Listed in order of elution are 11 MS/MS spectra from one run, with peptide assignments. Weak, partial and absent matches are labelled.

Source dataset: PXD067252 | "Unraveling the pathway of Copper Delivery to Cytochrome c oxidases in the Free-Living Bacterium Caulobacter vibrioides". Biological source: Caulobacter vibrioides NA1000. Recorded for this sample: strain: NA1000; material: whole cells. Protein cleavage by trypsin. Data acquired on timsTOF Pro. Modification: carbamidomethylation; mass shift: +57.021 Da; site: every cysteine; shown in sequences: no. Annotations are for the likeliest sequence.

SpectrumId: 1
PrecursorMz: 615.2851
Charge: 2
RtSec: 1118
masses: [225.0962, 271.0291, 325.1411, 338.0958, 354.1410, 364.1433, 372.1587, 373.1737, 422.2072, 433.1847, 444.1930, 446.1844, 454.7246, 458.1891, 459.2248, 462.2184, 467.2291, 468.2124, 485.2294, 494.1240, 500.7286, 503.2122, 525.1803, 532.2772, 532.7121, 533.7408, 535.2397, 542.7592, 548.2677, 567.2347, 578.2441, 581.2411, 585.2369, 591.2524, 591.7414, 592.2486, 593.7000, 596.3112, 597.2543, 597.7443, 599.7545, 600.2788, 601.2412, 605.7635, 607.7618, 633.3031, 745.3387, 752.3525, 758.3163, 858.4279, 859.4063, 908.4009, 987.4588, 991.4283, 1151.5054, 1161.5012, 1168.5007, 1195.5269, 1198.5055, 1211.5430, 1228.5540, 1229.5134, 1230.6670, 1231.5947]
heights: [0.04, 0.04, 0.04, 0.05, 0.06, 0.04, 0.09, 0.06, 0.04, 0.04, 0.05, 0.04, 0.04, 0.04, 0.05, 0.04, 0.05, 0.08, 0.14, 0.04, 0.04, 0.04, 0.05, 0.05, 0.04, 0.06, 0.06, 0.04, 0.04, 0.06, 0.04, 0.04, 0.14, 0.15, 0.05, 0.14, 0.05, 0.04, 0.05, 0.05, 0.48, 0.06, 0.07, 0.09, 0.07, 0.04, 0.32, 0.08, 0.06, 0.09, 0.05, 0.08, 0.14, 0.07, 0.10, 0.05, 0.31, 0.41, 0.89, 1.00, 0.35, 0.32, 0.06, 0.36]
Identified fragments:
m/z 745.3387: y6
m/z 373.1737: y6++
m/z 858.4279: y7 +L
m/z 987.4588: y8 +E
m/z 372.1587: b3 +QNE
m/z 485.2294: b4 +L
m/z 581.2411: y5-NH3
m/z 225.0962: b2-H2O
m/z 354.1410: b3-H2O
m/z 467.2291: b4-H2O
m/z 468.2124: b4-NH3
Peptide matches:
  QNELFHNGDR, 90%
Mods: none
Formula: C51H76N18O18
Calculated monoisotopic mass: 1228.5585 Da
Error: -2.3 ppm
Matched intensity: 14%
Protein: Cytochrome P450 (CCNA_02579, A0A0H3CA52)
Location: 62-71

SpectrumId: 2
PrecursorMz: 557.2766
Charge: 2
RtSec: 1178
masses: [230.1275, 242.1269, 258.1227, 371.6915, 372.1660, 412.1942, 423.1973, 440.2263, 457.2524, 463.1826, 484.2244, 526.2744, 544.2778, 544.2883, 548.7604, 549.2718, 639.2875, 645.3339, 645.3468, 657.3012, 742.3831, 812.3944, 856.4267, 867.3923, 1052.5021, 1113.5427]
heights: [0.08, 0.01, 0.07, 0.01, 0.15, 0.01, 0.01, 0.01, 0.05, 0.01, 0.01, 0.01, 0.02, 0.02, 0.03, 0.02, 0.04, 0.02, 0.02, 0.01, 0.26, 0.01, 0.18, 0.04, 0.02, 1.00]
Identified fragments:
m/z 548.7604: parent-NH3++
Peptide matches:
  (pyro)-QPVTSLSGGER, 60%
  EQGGREPGGAR, 10%
  other, 30%

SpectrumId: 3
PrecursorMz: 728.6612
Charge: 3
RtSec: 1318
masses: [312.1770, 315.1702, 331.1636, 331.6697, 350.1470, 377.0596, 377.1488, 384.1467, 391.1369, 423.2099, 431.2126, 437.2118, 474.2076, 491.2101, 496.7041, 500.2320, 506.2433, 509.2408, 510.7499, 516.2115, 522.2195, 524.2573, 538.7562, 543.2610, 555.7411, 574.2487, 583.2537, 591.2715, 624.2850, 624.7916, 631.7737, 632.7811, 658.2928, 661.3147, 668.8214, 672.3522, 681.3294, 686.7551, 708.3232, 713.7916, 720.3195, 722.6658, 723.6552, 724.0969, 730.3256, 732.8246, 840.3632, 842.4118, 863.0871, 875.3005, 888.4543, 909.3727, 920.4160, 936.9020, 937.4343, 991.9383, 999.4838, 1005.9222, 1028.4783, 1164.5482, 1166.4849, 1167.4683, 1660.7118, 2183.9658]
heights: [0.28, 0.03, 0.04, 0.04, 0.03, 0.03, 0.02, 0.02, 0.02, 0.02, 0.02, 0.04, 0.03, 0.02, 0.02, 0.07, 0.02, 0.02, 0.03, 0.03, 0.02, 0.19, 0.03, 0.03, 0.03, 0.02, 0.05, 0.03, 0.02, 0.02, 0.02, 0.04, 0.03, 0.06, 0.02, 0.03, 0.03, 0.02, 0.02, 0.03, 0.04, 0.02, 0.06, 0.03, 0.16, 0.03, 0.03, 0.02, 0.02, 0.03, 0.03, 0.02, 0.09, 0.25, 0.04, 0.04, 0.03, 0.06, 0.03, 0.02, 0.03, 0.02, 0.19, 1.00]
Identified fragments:
m/z 312.1770: y2 +HR
m/z 524.2573: y4 +PD
m/z 661.3147: y5 +H
m/z 331.1636: y5++
m/z 920.4160: y7 +CV
m/z 538.7562: y9++ +GV
m/z 732.8246: y13++
m/z 500.2320: b4
m/z 720.3195: b6 +GY
m/z 583.2537: b11++
m/z 632.7811: b12++ +V
m/z 1660.7118: b15 +CVH
m/z 936.9020: b17++ +PD
m/z 506.2433: y4-H2O
m/z 574.2487: b11-H2O++
m/z 722.6658: parent-H2O+++
m/z 2183.9658: parent
m/z 350.1470: int HPD
Peptide matches:
  MRPDGYTEASGVCVHPDHR, 90%
Mods: only the fixed ones
Formula: C90H138N30O30S2
Calculated monoisotopic mass: 2182.9637 Da
Error: -0.9 ppm
Matched intensity: 63%
Protein: Acetyltransferase (CCNA_02731, A0A0H3CCY3)
Location: 152-170

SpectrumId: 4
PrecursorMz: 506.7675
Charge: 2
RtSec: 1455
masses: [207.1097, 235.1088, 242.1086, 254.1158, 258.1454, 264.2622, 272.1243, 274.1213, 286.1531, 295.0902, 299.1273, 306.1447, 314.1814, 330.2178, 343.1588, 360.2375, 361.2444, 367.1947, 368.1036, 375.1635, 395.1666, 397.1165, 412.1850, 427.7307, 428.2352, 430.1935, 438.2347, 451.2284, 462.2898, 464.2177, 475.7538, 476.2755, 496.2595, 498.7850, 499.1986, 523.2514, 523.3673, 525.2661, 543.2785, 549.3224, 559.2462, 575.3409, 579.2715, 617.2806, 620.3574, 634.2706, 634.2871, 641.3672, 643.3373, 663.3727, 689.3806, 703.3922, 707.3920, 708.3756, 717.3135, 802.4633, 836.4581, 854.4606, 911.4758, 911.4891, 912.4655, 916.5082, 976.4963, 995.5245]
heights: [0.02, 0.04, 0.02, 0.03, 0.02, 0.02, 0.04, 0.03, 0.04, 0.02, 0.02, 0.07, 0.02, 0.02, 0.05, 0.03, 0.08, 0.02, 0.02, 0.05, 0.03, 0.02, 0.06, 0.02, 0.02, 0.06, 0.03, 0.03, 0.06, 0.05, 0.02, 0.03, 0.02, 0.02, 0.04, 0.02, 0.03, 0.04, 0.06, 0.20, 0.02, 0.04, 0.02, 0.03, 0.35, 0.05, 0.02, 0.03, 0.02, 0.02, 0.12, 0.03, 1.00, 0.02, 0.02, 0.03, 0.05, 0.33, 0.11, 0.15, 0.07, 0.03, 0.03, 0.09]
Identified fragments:
m/z 361.2444: y3 +TIK
m/z 462.2898: y4 +T
m/z 549.3224: y5 +S
m/z 620.3574: y6 +A
m/z 707.3920: y7 +S
m/z 854.4606: y8 +F
m/z 427.7307: y8++
m/z 911.4891: y9 +G
m/z 306.1447: b3 +TGF
m/z 464.2177: b5 +SA
m/z 689.3806: y7-H2O
m/z 836.4581: y8-H2O
m/z 375.1635: b4-H2O
m/z 634.2871: b7-H2O
m/z 235.1088: int FS
Peptide matches:
  TGFSASTTIK, 99%
Mods: none
Formula: C44H73N11O16
Calculated monoisotopic mass: 1011.5237 Da
Error: -3.2 ppm
Matched intensity: 62%
Protein: YceI-family periplasmic protein (CCNA_03503, A0A0H3CBR8)
Location: 176-185

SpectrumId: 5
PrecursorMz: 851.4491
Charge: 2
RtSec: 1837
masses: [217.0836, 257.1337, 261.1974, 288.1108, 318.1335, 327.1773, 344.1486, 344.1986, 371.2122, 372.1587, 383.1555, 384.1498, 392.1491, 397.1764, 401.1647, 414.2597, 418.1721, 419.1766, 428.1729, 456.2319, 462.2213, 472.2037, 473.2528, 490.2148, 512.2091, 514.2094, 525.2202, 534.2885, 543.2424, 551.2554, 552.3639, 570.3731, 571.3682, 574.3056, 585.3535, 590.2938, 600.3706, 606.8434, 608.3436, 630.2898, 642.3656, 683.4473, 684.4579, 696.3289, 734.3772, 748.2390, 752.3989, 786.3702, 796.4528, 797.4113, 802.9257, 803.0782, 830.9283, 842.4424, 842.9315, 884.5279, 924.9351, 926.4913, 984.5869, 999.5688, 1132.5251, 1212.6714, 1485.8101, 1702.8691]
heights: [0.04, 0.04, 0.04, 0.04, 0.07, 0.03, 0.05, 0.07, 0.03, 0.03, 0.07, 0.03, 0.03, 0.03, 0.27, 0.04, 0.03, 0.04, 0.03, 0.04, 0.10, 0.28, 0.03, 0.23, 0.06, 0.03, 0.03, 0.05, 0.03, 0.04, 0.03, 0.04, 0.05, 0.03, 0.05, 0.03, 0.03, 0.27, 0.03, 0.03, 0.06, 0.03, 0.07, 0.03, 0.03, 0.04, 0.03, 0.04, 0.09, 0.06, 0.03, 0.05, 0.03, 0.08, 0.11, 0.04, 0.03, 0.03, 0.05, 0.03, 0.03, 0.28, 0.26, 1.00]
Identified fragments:
m/z 570.3731: y5
m/z 683.4473: y6 +L
m/z 984.5869: y9 +TEA
m/z 1212.6714: y11 +PM
m/z 606.8434: y11++
m/z 642.3656: y12++ +A
m/z 1485.8101: y14 +TT
m/z 217.0836: b2 +TD
m/z 318.1335: b3 +T
m/z 419.1766: b4 +T
m/z 490.2148: b5 +A
m/z 1132.5251: b11
m/z 401.1647: b4-H2O
m/z 472.2037: b5-H2O
m/z 462.2213: a5
m/z 842.4424: parent-H2O++
m/z 842.9315: parent-NH3++
Peptide matches:
  TDTTAPMTEALRPVAK, 90%
Mods: none
Formula: C72H124N20O25S
Calculated monoisotopic mass: 1700.8767 Da
Error: +4.1 ppm
Matched intensity: 45%
Protein: Conserved hypothetical membrane protein (CCNA_00751, A0A0H3C6I9)
Location: 2-17

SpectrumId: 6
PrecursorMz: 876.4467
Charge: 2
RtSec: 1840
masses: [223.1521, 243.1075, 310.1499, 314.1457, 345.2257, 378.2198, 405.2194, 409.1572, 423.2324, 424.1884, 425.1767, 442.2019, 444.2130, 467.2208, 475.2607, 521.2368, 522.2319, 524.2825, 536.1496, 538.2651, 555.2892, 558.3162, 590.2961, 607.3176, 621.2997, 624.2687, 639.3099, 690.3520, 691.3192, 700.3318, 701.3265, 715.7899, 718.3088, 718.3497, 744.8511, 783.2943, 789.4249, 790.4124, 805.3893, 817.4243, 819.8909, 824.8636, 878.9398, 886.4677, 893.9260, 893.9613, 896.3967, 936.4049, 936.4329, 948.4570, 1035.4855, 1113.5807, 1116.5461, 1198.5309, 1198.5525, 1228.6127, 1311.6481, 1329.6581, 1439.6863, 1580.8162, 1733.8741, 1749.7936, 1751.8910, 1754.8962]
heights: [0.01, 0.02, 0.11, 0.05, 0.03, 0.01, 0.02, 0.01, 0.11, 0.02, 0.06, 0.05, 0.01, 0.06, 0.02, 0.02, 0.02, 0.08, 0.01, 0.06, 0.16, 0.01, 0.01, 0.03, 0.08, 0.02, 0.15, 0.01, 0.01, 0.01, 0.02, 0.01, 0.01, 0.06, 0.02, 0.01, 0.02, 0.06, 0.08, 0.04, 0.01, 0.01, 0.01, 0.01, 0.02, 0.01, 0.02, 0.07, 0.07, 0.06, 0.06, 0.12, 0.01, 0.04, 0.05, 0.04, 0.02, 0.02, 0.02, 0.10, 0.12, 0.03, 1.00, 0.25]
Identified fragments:
m/z 345.2257: y3 +LGR
m/z 1113.5807: y10
m/z 1228.6127: y11 +D
m/z 1329.6581: y12 +T
m/z 790.4124: y14++ +HL
m/z 310.1499: b3 +TAH
m/z 423.2324: b4 +L
m/z 524.2825: b5 +T
m/z 639.3099: b6 +D
m/z 1311.6481: y12-H2O
m/z 817.4243: y15-NH3++
m/z 405.2194: b4-H2O
m/z 621.2997: b6-H2O
m/z 718.3497: b7-H2O
m/z 948.4570: b9-H2O
m/z 1751.8910: parent
m/z 467.2208: int HLTD
Peptide matches:
  TAHLTDPTEEQLALGR, 90%
Mods: none
Formula: C74H122N22O27
Calculated monoisotopic mass: 1750.8850 Da
Error: -3.5 ppm
Matched intensity: 53%
Protein: BetA-family choline dehydrogenase (CCNA_01706, A0A0H3C822)
Location: 217-232
Probably mixed in: GGQAQIYVMNTDGSGVR (2+), giving b3 243.1075, b4 314.1457, b5 442.2019, y5 475.2607, b6 555.2892, y10 1035.4855, y11 1198.5525, y13 1439.6863

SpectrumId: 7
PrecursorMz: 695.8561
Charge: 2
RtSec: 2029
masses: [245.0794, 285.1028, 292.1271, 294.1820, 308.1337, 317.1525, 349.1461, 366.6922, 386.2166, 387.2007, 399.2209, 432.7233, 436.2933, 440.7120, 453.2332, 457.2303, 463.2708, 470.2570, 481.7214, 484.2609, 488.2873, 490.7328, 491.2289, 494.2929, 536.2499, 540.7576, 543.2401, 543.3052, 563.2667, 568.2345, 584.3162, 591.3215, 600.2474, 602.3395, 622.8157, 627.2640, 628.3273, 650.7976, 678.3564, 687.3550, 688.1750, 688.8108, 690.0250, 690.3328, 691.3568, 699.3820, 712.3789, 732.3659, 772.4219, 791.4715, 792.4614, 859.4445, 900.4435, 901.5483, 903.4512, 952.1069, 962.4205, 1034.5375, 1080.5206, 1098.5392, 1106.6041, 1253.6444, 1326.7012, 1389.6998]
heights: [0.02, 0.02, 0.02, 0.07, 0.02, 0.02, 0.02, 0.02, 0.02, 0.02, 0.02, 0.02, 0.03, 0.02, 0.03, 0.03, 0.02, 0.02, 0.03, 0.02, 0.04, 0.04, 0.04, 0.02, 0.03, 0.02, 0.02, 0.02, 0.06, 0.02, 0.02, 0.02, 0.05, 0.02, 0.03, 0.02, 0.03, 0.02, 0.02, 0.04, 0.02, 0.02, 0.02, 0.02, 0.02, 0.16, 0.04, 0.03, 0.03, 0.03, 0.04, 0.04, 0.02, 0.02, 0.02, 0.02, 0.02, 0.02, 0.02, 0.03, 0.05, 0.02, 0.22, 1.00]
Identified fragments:
m/z 294.1820: y2 +FK
m/z 494.2929: y4 +TV
m/z 791.4715: y7 +PVT
m/z 1106.6041: y10 +SDL
m/z 1253.6444: y11 +M(ox)
m/z 285.1028: b2 +HM(ox)
m/z 600.2474: b5 +SDL
m/z 349.1461: b6++ +P
m/z 308.1337: b3-CH4SO
m/z 536.2499: b5-CH4SO
m/z 732.3659: b7-CH4SO
m/z 490.7328: b9-H2O++
m/z 687.3550: parent-NH3++
Peptide matches:
  HM(ox)SDLPVTTVFK, 90%
Mods: oxidation on M2
Formula: C62H99N15O19S
Calculated monoisotopic mass: 1389.6962 Da
Error: +1.0 ppm
Matched intensity: 15%
Protein: ADP-heptose--LPS heptosyltransferase (CCNA_00390, A0A0H3C4G4)
Location: 306-317

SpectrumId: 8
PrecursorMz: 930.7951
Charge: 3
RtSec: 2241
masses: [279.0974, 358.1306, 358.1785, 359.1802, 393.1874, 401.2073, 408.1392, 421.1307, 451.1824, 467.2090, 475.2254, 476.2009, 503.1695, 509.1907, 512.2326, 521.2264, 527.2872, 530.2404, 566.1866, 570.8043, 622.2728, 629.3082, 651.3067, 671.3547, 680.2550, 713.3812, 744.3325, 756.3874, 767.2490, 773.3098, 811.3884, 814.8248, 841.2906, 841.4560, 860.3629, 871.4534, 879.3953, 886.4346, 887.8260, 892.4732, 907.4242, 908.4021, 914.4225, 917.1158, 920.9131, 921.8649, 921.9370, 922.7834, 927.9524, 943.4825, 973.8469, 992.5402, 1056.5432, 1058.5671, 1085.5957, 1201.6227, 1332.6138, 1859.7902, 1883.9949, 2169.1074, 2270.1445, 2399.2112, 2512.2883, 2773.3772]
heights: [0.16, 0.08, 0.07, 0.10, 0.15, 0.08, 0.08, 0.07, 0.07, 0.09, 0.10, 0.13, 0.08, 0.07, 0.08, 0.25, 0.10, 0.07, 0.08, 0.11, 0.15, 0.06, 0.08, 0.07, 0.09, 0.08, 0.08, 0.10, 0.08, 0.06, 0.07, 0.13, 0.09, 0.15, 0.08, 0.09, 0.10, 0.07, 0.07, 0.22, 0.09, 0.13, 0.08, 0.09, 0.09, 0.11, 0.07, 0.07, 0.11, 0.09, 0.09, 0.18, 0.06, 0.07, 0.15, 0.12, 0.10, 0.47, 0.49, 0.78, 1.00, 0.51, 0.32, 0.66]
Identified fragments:
m/z 527.2872: y10++
m/z 570.8043: y11++ +S
m/z 756.3874: y16++
m/z 841.4560: y18++ +AV
m/z 1883.9949: y20 +TT
m/z 1056.5432: y22++ +EV
m/z 2169.1074: y23 +G
m/z 2270.1445: y24 +T
m/z 2399.2112: y25 +E
m/z 2512.2883: y26 +L
m/z 279.0974: b2 +YD
m/z 521.2264: b4 +LE
m/z 622.2728: b5 +T
Peptide matches:
  YDLETGEVTTAVSGLGGSVRPTPSPDGK, 90%
Mods: none
Formula: C119H192N32O45
Calculated monoisotopic mass: 2789.3719 Da
Error: -3.0 ppm
Matched intensity: 42%
Protein: TolB protein (CCNA_00115, A0A0H3C2S9)
Location: 247-274

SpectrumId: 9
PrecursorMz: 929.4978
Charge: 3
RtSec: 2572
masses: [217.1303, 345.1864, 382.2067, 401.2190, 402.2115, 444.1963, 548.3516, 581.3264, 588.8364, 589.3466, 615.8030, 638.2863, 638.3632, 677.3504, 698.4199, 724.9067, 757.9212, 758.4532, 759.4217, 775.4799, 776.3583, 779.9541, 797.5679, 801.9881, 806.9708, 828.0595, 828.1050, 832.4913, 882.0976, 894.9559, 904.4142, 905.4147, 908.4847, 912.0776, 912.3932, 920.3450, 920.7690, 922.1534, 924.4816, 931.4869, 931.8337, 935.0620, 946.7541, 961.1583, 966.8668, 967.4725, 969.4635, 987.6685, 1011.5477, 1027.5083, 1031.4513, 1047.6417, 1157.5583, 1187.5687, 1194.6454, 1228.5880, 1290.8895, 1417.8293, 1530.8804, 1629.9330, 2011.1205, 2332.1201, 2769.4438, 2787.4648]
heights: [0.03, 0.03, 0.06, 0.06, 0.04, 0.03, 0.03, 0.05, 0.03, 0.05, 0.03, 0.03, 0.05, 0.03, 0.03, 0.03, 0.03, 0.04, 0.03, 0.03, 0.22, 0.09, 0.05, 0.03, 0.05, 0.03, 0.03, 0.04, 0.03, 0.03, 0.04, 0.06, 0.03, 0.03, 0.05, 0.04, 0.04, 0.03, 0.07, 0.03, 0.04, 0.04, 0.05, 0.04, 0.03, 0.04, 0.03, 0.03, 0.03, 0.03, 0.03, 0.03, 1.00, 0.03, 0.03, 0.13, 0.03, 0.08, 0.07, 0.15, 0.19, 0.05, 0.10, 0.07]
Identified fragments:
m/z 401.2190: y3 +PER
m/z 776.3583: y6 +PYD
m/z 904.4142: y7 +Q
m/z 1157.5583: y10 +PGV
m/z 1228.5880: y11 +A
m/z 548.3516: b5
m/z 775.4799: b7 +QV
m/z 832.4913: b8 +G
m/z 779.9541: b15++
m/z 1629.9330: b16 +A
m/z 2011.1205: b20
m/z 444.1963: y7-NH3++
m/z 758.4532: b7-NH3
m/z 806.9708: b16-NH3++
m/z 382.2067: int PGVQ
Peptide matches:
  LHLLAQVGTLEVGNLAPGVQPYDPER, 90%
Mods: none
Formula: C125H200N34O38
Calculated monoisotopic mass: 2785.4763 Da
Error: -1.7 ppm
Matched intensity: 52%
Protein: Type I secretion outer membrane protein RsaFa (rsaFa, A0A0H3C731)
Location: 421-446

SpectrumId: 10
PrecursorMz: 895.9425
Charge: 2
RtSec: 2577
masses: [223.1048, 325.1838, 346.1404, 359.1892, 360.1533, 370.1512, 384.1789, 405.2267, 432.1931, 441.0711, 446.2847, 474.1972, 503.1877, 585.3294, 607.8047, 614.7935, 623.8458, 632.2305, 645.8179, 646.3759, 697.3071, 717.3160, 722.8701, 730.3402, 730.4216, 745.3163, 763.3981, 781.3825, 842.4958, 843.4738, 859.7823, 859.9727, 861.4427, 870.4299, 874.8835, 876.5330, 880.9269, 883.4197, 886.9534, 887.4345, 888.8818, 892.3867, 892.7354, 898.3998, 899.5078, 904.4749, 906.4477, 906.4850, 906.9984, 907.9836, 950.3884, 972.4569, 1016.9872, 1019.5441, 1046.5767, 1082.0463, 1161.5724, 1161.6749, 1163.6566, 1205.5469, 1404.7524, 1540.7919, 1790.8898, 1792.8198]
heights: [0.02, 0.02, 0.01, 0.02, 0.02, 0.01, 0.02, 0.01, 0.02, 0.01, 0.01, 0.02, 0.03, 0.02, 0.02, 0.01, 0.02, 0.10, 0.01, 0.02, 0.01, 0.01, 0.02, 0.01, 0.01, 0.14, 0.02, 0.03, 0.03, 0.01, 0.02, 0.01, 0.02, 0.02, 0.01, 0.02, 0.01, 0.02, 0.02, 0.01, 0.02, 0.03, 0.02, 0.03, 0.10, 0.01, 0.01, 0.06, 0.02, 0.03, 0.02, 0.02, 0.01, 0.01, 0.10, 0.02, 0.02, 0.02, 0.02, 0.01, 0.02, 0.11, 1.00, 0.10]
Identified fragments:
m/z 405.2267: y3 +MVR
m/z 646.3759: y5 +LQ
m/z 842.4958: y7 +PV
m/z 899.5078: y8 +G
m/z 1046.5767: y9 +F
m/z 1540.7919: y13
m/z 503.1877: b4
m/z 632.2305: b5 +E
m/z 745.3163: b6 +I
m/z 892.3867: b7 +F
m/z 370.1512: b3-H2O
m/z 223.1048: a2
m/z 717.3160: a6
m/z 886.9534: parent-H2O++
m/z 887.4345: parent-NH3++
m/z 1790.8898: parent
Peptide matches:
  SYHDEIFGPVLQMVR, 99%
Mods: none
Formula: C81H123N21O23S
Calculated monoisotopic mass: 1789.8821 Da
Error: -6.5 ppm
Matched intensity: 65%
Protein: methylmalonate-semialdehyde dehydrogenase (CoA acylating) (iolA, A0A0H3C960)
Location: 380-394

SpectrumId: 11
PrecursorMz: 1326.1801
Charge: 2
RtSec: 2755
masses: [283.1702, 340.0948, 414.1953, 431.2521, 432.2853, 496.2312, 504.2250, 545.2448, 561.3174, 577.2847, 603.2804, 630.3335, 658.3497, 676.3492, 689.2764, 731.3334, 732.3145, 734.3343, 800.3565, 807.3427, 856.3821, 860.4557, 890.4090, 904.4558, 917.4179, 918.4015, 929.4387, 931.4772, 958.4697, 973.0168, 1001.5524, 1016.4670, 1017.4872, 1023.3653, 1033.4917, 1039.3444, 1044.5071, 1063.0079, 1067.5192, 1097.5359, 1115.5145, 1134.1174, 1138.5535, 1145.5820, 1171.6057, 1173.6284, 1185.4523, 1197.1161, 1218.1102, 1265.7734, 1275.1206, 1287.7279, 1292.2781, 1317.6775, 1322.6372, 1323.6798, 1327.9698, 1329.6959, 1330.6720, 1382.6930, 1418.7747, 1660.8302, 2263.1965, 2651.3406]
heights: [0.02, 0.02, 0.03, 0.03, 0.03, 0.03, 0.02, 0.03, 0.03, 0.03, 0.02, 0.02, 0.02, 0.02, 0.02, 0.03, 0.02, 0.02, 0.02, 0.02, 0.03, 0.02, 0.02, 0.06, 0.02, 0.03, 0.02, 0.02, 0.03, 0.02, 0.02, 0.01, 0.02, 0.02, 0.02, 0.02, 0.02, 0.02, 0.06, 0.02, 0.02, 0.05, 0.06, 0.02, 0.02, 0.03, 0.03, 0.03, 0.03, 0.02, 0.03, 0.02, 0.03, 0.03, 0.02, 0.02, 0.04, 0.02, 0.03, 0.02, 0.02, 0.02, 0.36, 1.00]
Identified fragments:
m/z 432.2853: y4
m/z 561.3174: y5 +E
m/z 676.3492: y6 +D
m/z 904.4558: y8 +DI
m/z 1067.5192: y9 +Y
m/z 1138.5535: y10 +A
m/z 603.2804: b6
m/z 731.3334: b7 +Q
m/z 917.4179: b9 +AD
m/z 1016.4670: b10 +V
m/z 658.3497: y6-H2O
m/z 1097.5359: b11-H2O
m/z 1382.6930: b14-H2O
m/z 1317.6775: parent-NH3++
m/z 2651.3406: parent
Peptide matches:
  SVMDGLQADVVTLALAYDIDEIATK, 90%
Mods: none
Formula: C116H191N27O41S
Calculated monoisotopic mass: 2650.3411 Da
Error: +1.7 ppm
Matched intensity: 49%
Protein: ABC-type sulfate transport system, periplasmic component (CCNA_00288, A0A0H3C475)
Location: 89-113